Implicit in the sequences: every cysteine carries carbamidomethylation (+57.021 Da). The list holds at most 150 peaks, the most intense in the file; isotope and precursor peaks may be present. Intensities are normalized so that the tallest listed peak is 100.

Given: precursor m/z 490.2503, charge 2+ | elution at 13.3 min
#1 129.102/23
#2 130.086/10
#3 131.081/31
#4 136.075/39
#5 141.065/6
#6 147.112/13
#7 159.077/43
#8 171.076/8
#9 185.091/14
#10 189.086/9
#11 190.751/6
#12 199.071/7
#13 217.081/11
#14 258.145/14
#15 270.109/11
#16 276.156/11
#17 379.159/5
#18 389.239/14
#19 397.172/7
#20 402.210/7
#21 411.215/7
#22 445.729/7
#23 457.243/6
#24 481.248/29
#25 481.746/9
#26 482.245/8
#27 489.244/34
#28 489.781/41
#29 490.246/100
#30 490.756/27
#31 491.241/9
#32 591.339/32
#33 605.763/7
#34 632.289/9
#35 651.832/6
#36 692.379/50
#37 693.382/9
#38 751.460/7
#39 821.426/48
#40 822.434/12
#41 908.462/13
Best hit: ASETTTIEK, very high
PTMs: none
Calculated mass: 978.4870 Da
Error: -0.9 ppm
Explained intensity: 57%
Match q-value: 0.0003
Fragment ions:
  692.379 y6+
  821.426 y7+
  159.077 b2+
  591.339 y5+
  131.081 a2+
  481.248 precursor-H2O++
  129.102 y1-H2O+
  258.145 y2-H2O+
  389.239 y3+
  147.112 y1+
  908.462 y8+
  822.434 y7+ isotope
  270.109 b3-H2O+
  217.081 int(SE)
  276.156 y2+
  130.086 y1-NH3+
  693.382 y6+ isotope
  189.086 int(SE-CO)
  481.746 precursor-H2O++ isotope
  482.245 precursor-H2O++ 2nd isotope
  199.071 int(SE-H2O)
  402.210 y7-H2O++
  445.729 y8-H2O++
  411.215 y7++
  141.065 b2-H2O+

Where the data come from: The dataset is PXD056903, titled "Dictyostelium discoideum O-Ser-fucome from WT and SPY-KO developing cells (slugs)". The sample derives from Dictyostelium discoideum. enzyme=trypsin. Fragmentation by HCD; spectra measured on Q Exactive Plus.